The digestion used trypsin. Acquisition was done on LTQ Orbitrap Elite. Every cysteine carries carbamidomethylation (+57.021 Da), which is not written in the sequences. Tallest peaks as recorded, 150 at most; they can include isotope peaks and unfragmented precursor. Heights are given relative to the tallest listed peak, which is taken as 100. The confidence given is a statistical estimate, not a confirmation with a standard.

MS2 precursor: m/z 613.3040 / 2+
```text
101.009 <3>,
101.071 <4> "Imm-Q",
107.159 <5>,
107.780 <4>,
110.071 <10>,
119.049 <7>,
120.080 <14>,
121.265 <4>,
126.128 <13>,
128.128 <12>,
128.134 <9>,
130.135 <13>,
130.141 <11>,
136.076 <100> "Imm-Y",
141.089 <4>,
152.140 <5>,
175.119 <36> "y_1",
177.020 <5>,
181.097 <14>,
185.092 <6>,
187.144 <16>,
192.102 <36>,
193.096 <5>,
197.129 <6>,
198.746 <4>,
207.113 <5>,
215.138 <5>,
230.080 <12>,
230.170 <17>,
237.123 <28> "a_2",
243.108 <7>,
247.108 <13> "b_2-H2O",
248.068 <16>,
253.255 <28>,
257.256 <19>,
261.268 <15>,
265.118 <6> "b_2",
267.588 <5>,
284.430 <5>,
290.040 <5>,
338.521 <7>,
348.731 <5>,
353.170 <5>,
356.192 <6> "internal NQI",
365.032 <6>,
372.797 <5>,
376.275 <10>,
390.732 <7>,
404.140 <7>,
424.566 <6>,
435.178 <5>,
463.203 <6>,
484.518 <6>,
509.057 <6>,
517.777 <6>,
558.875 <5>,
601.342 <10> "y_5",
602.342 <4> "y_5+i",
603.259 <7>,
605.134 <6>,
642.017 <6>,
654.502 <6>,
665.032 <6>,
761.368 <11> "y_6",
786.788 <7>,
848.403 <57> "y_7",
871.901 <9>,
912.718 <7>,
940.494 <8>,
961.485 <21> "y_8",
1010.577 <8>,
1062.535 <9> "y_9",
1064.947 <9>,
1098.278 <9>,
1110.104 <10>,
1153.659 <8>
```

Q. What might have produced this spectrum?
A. YTLSCNQIAR (99%)

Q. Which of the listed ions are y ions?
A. y1, y5, y6, y7, y8 and y9.

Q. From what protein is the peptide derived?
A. SLIT-ROBO Rho GTPase activating protein (MGAL_10B058231, A0A8B6C944), residues 433 to 442.